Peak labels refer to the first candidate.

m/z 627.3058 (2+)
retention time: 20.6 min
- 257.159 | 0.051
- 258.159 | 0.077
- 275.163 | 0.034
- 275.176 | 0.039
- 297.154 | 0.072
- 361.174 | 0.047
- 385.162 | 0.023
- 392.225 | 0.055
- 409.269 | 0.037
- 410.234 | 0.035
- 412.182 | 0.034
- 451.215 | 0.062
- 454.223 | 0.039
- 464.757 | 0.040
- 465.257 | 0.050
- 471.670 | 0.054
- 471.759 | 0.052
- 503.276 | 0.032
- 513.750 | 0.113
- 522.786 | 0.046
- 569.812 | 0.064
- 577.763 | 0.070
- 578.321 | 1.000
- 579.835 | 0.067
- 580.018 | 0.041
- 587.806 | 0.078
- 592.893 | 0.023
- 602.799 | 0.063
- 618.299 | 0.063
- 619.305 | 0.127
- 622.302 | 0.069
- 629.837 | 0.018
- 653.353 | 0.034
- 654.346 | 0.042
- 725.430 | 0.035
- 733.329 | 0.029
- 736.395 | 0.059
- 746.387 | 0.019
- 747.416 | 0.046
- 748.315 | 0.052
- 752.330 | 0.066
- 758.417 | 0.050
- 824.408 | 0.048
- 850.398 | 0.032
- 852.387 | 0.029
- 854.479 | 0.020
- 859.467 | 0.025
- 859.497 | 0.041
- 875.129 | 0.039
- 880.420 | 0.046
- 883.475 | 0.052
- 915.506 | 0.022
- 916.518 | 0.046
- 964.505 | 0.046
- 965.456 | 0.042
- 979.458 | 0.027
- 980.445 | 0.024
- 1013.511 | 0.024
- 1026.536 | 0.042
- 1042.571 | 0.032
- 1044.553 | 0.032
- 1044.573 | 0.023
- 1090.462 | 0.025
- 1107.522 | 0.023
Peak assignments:
| m/z | ion |
|---|---|
| 275.176 | y(2) |
| 503.276 | y(4) |
| 618.299 | y(5) |
| 859.497 | y(7) |
| 513.750 | y(8)²⁺ |
| 850.398 | b(7) |
| 979.458 | b(8) |
| 1107.522 | b(9) |
| 464.757 | y(8)-H3PO4²⁺ |
| 1042.571 | y(9)-H3PO4 |
| 297.154 | b(3)-H3PO4 |
| 410.234 | b(4)-H3PO4 |
| 653.353 | b(6)-H3PO4 |
| 733.329 | b(6)-H2O |
| 1090.462 | b(9)-NH3 |
| 578.321 | p-H3PO4²⁺ |
Proposed peptide: LNS[Phospho]IKDVEQK
ID confidence: 0.99
Alternatives: nothing close
Formula: C50H89N14O21P
Mass error: -7.5 ppm
Intensity explained: 43%
Bond coverage: 7 of 9
From protein: ATP-binding cassette sub-family E member 1 (ABCE1, P61221)
Position in protein: 580-589
Protein's organism: Homo sapiens
Precursor neutral mass: 1252.597 Da

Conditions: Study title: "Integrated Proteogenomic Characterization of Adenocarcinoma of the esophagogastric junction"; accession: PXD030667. Sample: Homo sapiens. The peptides result from digestion with trypsin. The instrument in this experiment was autoflex.